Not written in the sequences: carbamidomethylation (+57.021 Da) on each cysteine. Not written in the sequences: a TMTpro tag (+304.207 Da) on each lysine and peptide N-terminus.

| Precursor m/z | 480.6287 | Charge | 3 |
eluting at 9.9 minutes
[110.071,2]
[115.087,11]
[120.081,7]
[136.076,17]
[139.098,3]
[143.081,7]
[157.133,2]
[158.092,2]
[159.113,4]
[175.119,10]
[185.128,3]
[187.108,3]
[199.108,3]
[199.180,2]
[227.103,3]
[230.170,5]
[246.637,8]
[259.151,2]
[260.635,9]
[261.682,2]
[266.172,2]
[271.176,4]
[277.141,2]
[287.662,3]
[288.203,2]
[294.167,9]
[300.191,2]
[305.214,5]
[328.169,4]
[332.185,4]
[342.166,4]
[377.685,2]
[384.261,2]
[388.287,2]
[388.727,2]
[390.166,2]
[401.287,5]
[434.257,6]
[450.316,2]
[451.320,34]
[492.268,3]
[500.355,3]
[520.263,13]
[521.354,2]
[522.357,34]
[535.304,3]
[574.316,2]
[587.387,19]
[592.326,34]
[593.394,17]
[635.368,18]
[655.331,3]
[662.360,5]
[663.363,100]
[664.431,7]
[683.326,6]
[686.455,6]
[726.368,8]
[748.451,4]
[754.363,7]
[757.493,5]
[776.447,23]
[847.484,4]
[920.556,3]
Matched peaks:
115.087	int AA-CO
143.081	int AA
157.133	int AL-CO
185.128	int AL
261.682	y2 2+
305.214	whole tag
434.257	b1
451.320	y1
522.357	y2
535.304	b2
574.316	b3-H2O
592.326	b3
593.394	y3
635.368	a4
663.363	b4
664.431	y4
748.451	a5
776.447	b5
847.484	b6
Top hit: ETGALAAAK (prob. 0.99)
Precursor error: +0.1 ppm
Intensity explained: 59%
Backbone bonds with an ion: 8 of 8
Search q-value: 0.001
Source protein: Serine/threonine-protein kinase 10 (Stk10, O55098)
Measured neutral mass: 1438.864 Da

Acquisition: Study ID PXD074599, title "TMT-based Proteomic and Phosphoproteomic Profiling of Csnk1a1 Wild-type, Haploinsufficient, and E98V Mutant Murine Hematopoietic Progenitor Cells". The material is from Mus musculus. Conditions of this sample: material: hematopoietic progenitor cells; extract: total proteome; mixed genotypes: Csnk1a1 wild type, heterozygous floxed, haploinsufficient, E98V mutant; fraction: 28. The enzyme used for digestion was trypsin. Precursors were fragmented using HCD; instrument: Orbitrap Exploris 480.